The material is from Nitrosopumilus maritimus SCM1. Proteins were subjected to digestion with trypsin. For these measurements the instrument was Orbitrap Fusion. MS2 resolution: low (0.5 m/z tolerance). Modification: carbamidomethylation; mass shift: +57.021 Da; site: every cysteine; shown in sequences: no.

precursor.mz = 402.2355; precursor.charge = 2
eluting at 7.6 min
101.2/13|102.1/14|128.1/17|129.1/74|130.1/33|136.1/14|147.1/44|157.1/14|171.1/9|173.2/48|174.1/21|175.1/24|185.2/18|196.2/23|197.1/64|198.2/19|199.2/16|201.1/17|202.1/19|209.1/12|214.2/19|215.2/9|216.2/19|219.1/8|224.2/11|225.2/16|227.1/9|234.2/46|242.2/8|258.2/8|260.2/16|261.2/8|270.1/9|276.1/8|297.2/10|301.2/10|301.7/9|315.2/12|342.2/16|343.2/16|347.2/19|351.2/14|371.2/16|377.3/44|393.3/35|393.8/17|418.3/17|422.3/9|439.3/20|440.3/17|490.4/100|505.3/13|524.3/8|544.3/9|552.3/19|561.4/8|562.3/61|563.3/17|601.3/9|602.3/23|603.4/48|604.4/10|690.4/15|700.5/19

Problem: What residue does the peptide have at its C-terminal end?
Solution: K, that is, lysine.

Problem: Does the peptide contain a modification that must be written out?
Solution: No, none to report.

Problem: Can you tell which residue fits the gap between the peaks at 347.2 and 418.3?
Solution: Subtraction gives 71.1, which matches the residue mass of alanine (A) (71.0).

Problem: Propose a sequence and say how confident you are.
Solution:
  QLGSALSK [99%]

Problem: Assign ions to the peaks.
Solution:
a1: 101.2
y1-H2O: 129.1
y1: 147.1
a2: 214.2
y2-H2O: 216.2
b2-H2O: 224.2
b2-NH3: 225.2
y2: 234.2
b2: 242.2
y3: 347.2
parent-H2O(2+): 393.3
y4: 418.3
b5-H2O: 439.3
y5: 505.3
b6-H2O: 552.3
y6: 562.3
y6 13C: 563.3

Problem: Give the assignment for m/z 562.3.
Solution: At m/z 562.3 the ion is y6, which denotes the last 6 residues (GSALSK), charge 1+.